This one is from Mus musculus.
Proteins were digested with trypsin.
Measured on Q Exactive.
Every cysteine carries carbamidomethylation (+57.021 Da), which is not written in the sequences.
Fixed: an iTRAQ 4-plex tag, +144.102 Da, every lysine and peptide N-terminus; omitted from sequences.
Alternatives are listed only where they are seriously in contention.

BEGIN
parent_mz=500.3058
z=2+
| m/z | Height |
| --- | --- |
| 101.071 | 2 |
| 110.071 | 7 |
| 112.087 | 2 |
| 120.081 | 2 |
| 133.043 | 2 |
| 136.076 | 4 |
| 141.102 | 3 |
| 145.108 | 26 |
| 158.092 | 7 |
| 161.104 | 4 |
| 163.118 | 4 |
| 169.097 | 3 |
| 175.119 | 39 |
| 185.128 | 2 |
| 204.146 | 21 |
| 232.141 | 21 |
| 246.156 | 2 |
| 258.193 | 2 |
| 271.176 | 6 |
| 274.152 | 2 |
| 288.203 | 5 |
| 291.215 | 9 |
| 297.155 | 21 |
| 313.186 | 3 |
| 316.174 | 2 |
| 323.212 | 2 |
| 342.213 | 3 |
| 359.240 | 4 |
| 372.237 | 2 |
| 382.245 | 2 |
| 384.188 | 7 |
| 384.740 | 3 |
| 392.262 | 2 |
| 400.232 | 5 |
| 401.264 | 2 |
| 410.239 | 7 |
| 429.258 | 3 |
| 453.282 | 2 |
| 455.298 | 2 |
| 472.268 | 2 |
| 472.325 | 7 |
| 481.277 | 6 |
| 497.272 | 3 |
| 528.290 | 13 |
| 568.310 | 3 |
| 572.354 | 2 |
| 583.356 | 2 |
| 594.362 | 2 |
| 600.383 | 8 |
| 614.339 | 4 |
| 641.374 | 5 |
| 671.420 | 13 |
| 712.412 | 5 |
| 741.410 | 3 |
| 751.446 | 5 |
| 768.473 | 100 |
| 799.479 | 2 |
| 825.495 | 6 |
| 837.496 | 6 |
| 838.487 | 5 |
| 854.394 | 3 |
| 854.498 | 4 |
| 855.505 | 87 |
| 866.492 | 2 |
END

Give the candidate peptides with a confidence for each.
SPAQIALR
Probability: 99%

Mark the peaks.
768.473 (y7); 175.119 (y1); 145.108 (cleaved tag); 297.155 (int. PAQ); 204.146 (a1); 232.141 (b1); 528.290 (b4); 671.420 (y6); 600.383 (y5); 472.325 (y4); 158.092 (y1-NH3); 410.239 (int. PAQI); 825.495 (b7); 271.176 (y2-NH3); 481.277 (int. PAQIA); 641.374 (b5); 712.412 (b6); 751.446 (y7-NH3); 288.203 (y2); 400.232 (b3); 359.240 (y3); 342.213 (y3-NH3); 141.102 (int. PA-CO); 169.097 (int. PA); 313.186 (int. AQI); 384.740 (y7^2); 112.087 (imm. R-NH3); 101.071 (imm. Q); 583.356 (y5-NH3); 185.128 (int. IA); 594.362 (int. PAQIAL); 455.298 (y4-NH3); 372.237 (a3)

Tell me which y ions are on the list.
y1, y2, y3, y4, y5, y6 and y7.

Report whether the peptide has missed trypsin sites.
No, none.

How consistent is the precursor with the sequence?
The calculated m/z is 500.3070, so the error is -2.4 ppm.

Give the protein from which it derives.
Aldo-keto reductase family 1, member C19 (Akr1c19, G3X9Y6), residues 251 to 258.